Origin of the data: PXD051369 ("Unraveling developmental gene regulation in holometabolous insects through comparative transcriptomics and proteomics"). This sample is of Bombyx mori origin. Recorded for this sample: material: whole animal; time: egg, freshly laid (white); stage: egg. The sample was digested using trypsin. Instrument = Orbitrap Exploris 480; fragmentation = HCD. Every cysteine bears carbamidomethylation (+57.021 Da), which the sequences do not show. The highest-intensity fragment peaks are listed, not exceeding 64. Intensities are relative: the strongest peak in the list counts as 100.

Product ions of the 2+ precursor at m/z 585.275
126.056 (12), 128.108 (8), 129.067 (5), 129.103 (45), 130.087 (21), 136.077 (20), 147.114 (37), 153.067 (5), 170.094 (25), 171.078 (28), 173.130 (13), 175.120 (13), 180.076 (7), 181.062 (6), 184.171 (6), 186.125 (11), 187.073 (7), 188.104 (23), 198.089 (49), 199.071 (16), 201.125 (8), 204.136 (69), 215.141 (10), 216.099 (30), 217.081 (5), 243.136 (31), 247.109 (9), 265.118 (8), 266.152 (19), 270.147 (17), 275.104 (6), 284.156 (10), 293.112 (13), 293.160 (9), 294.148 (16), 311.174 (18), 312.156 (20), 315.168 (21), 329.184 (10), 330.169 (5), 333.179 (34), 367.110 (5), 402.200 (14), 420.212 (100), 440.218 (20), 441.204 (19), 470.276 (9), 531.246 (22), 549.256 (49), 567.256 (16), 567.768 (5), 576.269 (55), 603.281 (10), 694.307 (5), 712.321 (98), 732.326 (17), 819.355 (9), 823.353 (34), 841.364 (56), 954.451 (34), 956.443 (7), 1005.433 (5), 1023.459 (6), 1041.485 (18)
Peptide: QSLEYESQ(deam)GK (prob. 99%)
PTMs: deamidation on Q8
Monoisotopic mass: 1168.5248 Da
Bonds covered: 9 of 9
Precursor neutral mass: 1168.535 Da
Residues the ladder does not order: none
Assignments: 147.114 y(1)+, 204.136 y(2)+, 333.179 y(3)+, 420.212 y(4)+, 549.256 y(5)+, 712.321 y(6)+, 841.364 y(7)+, 954.451 y(8)+, 1041.485 y(9)+, 216.099 b(2)+, 329.184 b(3)+, 129.103 y(1)-H2O+, 130.087 y(1)-NH3+, 186.125 y(2)-H2O+, 315.168 y(3)-H2O+, 402.200 y(4)-H2O+, 531.246 y(5)-H2O+, 694.307 y(6)-H2O+, 823.353 y(7)-H2O+, 198.089 b(2)-H2O+, 199.071 b(2)-NH3+, 311.174 b(3)-H2O+, 312.156 b(3)-NH3+, 440.218 b(4)-H2O+, 441.204 b(4)-NH3+, 603.281 b(5)-H2O+, 732.326 b(6)-H2O+, 819.355 b(7)-H2O+, 1005.433 b(9)-H2O+, 188.104 a(2)+, 576.269 p-H2O++, 173.130 internal-SL-CO, 187.073 internal-Q(deam)G, 201.125 internal-SL, 215.141 internal-LE-CO, 243.136 internal-LE, 330.169 internal-SLE, 136.077 immonium Y